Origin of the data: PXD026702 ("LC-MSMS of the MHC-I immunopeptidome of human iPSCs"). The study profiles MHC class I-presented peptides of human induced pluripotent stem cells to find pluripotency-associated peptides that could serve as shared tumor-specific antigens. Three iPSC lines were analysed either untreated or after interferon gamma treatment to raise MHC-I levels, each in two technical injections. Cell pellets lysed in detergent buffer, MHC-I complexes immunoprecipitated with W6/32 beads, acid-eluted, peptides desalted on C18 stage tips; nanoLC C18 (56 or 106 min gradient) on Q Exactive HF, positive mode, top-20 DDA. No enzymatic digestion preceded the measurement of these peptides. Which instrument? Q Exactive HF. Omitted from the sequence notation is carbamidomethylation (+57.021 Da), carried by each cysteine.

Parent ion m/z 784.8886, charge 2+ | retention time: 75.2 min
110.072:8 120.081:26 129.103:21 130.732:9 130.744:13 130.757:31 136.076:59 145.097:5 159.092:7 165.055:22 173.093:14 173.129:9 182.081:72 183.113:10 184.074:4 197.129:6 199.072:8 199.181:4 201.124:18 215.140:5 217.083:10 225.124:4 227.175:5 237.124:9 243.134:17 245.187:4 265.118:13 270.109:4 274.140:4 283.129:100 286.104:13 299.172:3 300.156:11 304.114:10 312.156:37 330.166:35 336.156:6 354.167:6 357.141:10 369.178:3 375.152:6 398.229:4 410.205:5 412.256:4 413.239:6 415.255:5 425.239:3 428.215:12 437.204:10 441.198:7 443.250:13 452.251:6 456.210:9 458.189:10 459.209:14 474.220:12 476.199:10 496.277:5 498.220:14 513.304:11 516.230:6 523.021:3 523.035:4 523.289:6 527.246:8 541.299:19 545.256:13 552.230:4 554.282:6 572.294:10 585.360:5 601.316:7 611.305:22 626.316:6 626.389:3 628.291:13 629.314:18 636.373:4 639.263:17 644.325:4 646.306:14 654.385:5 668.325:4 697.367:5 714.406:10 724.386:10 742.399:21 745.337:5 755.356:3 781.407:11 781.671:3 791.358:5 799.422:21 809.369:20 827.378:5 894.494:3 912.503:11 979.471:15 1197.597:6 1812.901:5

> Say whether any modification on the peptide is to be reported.
Modifications to report: none.

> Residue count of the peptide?
Peptide length = 15 residues.

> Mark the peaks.
y1 +Y (182.081) | y2 +T (283.129) | y3 +A (354.167) | y8 (827.378) | b2 +LS (201.124) | b3 +E (330.166) | b4 +L (443.250) | b5 +E (572.294) | b6 +G (629.314) | b7 +L (742.399) | b8 +G (799.422) | b9 +L (912.503) | y2-H2O (265.118) | y3-H2O (336.156) | y4-H2O (437.204) | y5-H2O (552.230) | y6-H2O (639.263) | y8-H2O (809.369) | y10-H2O (979.471) | b2-H2O (183.113) | b3-H2O (312.156) | b4-H2O (425.239) | b5-H2O (554.282) | b6-H2O (611.305) | b7-H2O (724.386) | b8-H2O (781.407) | b9-H2O (894.494) | b12-H2O (1197.597) | a2 (173.129) | a4 (415.255) | a6 (601.316) | a7 (714.406) | internal TA-CO (145.097) | internal TA (173.093) | internal SE-H2O (199.072) | internal EL-CO (215.140) | internal SE (217.083) | internal EL-H2O (225.124) | internal EL (243.134) | internal TAT (274.140) | internal SDT-H2O (286.104) | internal LEG (300.156) | internal SDT (304.114) | internal SDTA (375.152) | internal LEGL (413.239) | internal SELE (459.209) | Y immonium (136.076)

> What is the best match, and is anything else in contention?
- LSELEGLGLSDTATY, probability 99%

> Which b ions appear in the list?
b2, b3, b4, b5, b6, b7, b8 and b9.